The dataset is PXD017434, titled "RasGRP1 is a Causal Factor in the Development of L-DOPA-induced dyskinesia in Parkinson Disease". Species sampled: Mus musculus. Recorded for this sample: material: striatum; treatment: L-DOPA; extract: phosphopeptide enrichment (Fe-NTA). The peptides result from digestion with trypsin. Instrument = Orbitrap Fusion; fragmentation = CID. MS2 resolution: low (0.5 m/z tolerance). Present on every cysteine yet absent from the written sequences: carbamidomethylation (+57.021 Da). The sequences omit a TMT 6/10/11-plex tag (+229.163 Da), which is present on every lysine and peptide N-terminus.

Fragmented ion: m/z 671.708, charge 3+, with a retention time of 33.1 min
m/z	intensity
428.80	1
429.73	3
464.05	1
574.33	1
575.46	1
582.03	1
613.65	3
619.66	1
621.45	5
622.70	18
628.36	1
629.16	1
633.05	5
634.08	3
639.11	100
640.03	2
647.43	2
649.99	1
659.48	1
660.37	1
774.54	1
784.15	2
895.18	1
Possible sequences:
1. RKDS(+79.97)AQDVQAK	0.99
Modifications: phosphorylation on S4; Share of listed intensity explained: 69%; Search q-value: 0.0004; Source protein: Protein flightless-1 homolog (Flii, Q9JJ28)
Annotation:
b3 2+ 429.73
b7-H3PO4 2+ 621.45
precursor-H3PO4 3+ 639.11